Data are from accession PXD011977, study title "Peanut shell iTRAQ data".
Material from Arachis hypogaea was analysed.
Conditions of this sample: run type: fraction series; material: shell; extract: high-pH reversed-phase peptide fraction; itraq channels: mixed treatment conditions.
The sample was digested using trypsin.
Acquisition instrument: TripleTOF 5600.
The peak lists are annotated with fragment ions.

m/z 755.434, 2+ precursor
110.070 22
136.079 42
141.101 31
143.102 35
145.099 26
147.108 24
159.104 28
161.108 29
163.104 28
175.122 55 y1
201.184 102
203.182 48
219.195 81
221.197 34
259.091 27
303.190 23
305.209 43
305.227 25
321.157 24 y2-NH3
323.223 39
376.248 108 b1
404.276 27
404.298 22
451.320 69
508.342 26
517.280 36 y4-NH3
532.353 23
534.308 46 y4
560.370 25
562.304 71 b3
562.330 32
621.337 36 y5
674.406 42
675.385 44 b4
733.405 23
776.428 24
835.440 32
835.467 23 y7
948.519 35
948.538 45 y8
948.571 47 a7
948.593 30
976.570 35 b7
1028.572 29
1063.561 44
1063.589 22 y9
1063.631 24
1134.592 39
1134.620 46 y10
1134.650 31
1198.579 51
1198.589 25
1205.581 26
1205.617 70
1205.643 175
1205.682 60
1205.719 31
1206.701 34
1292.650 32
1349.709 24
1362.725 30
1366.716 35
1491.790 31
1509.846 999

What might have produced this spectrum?
(itraq8)-AADLTISPVYR - firm

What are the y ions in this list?
y1, y4, y5, y7, y8, y9 and y10.